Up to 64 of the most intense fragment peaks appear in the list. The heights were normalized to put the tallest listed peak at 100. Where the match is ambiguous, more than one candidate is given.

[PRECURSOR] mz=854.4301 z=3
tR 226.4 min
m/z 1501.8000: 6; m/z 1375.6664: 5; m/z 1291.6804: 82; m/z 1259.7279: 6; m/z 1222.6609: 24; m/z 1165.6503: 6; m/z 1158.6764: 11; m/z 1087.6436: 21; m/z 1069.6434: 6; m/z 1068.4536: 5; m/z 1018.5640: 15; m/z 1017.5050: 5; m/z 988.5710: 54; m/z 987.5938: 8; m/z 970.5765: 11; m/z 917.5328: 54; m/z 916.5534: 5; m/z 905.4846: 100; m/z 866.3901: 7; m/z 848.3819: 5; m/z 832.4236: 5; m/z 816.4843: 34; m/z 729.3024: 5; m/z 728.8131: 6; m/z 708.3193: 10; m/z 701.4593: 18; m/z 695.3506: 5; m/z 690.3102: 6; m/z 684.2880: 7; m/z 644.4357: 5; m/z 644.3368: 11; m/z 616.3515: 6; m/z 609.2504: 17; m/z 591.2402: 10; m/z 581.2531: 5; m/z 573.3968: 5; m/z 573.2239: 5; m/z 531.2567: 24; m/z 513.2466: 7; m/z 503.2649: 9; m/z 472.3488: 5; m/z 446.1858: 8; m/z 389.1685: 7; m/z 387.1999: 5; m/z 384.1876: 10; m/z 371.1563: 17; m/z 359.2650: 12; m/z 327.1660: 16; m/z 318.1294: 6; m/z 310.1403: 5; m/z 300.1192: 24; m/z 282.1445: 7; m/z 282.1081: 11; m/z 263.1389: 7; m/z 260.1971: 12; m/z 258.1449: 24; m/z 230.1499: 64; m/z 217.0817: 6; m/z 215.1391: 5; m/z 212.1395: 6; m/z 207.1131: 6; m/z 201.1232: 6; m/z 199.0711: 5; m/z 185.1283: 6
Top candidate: DTTAGYVDFGSSTTAVATN[Deamidated]GATIVLK
Estimated probability: 0.99
Runners-up: none found
Calculated mass: 2560.2544 Da
Matched intensity: 39%
Backbone bonds with an ion: 18 of 25
Measured neutral mass: 2560.268 Da
Peak assignments:
m/z 1501.8000: 6 none; m/z 1375.6664: 5 none; m/z 1291.6804: 82 none; m/z 1259.7279: 6 y(13); m/z 1222.6609: 24 none; m/z 1165.6503: 6 none; m/z 1158.6764: 11 y(12); m/z 1087.6436: 21 y(11); m/z 1069.6434: 6 none; m/z 1068.4536: 5 none; m/z 1018.5640: 15 none; m/z 1017.5050: 5 none; m/z 988.5710: 54 y(10); m/z 987.5938: 8 none; m/z 970.5765: 11 none; m/z 917.5328: 54 y(9); m/z 916.5534: 5 none; m/z 905.4846: 100 none; m/z 866.3901: 7 none; m/z 848.3819: 5 none; m/z 832.4236: 5 none; m/z 816.4843: 34 y(8); m/z 729.3024: 5 none; m/z 728.8131: 6 none; m/z 708.3193: 10 b(7); m/z 701.4593: 18 y(7); m/z 695.3506: 5 none; m/z 690.3102: 6 b(7)-H2O; m/z 684.2880: 7 none; m/z 644.4357: 5 y(6); m/z 644.3368: 11 none; m/z 616.3515: 6 none; m/z 609.2504: 17 b(6); m/z 591.2402: 10 b(6)-H2O; m/z 581.2531: 5 a(6); m/z 573.3968: 5 y(5); m/z 573.2239: 5 none; m/z 531.2567: 24 none; m/z 513.2466: 7 none; m/z 503.2649: 9 none; m/z 472.3488: 5 y(4); m/z 446.1858: 8 b(5); m/z 389.1685: 7 b(4); m/z 387.1999: 5 none; m/z 384.1876: 10 none; m/z 371.1563: 17 b(4)-H2O; m/z 359.2650: 12 y(3); m/z 327.1660: 16 none; m/z 318.1294: 6 b(3); m/z 310.1403: 5 none; m/z 300.1192: 24 b(3)-H2O; m/z 282.1445: 7 none; m/z 282.1081: 11 none; m/z 263.1389: 7 none; m/z 260.1971: 12 y(2); m/z 258.1449: 24 none; m/z 230.1499: 64 none; m/z 217.0817: 6 b(2); m/z 215.1391: 5 none; m/z 212.1395: 6 none; m/z 207.1131: 6 none; m/z 201.1232: 6 none; m/z 199.0711: 5 b(2)-H2O; m/z 185.1283: 6 none

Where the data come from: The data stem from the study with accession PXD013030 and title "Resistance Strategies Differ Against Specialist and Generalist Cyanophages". Experimental condition: organism: Synechococcus; treatment: cyanophage infection. Digestion of the proteins employed trypsin. Spectra were recorded on Q Exactive using HCD fragmentation.